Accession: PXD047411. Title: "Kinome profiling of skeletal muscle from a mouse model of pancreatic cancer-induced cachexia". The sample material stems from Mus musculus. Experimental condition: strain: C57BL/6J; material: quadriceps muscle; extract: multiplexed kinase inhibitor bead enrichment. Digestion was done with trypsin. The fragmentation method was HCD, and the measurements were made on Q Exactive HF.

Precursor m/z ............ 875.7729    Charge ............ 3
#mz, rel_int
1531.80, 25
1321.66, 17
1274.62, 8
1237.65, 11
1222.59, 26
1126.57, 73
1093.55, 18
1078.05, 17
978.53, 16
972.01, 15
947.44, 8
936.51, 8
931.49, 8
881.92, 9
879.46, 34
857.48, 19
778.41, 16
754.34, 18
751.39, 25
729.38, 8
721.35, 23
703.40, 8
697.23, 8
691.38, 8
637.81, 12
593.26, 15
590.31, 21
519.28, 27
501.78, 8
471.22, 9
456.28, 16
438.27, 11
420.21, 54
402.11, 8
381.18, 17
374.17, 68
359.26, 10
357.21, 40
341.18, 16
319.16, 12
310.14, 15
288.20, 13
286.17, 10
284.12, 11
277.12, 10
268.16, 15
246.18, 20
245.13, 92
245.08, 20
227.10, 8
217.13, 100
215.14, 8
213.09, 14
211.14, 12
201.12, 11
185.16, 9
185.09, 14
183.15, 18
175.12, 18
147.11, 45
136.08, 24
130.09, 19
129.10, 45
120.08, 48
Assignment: PFEPPDAPDKPIVEDVTSNSMLVK
Match probability: 0.99
Not ruled out: none close
Elemental formula: C117H185N27O39S
Calculated mass: 2624.3044 Da
Explained intensity: 69%
Backbone bonds with an ion: 16 of 23
Protein match: Titin (Ttn, A2ASS6)
Location: 16688-16711
Residues the ladder does not order: P1-F2, P5-D6, P8-K10, P11-I12, N19-M21
Assignments: 120.08 -> imm F | 129.10 -> y1-H2O | 130.09 -> y1-NH3 | 147.11 -> y1 | 183.15 -> internal PI-CO | 185.09 -> internal PD-CO | 201.12 -> internal VT | 211.14 -> internal PI | 213.09 -> internal PD | 217.13 -> a2 | 227.10 -> internal EP | 245.08 -> internal ED | 245.13 -> b2 | 246.18 -> y2 | 277.12 -> internal FE | 284.12 -> internal PDA | 310.14 -> internal PPD | 341.18 -> internal PDK | 359.26 -> y3 | 374.17 -> b3 | 381.18 -> internal PPDA | 471.22 -> b4 | 593.26 -> internal PPDAPD | 691.38 -> y6 | 751.39 -> y21+++ | 754.34 -> b7 | 778.41 -> y7 | 879.46 -> y8 | 972.01 -> y18++ | 978.53 -> y9 | 1078.05 -> y20++ | 1093.55 -> y10 | 1126.57 -> y21++ | 1222.59 -> y11 | 1321.66 -> y12 | 1531.80 -> y14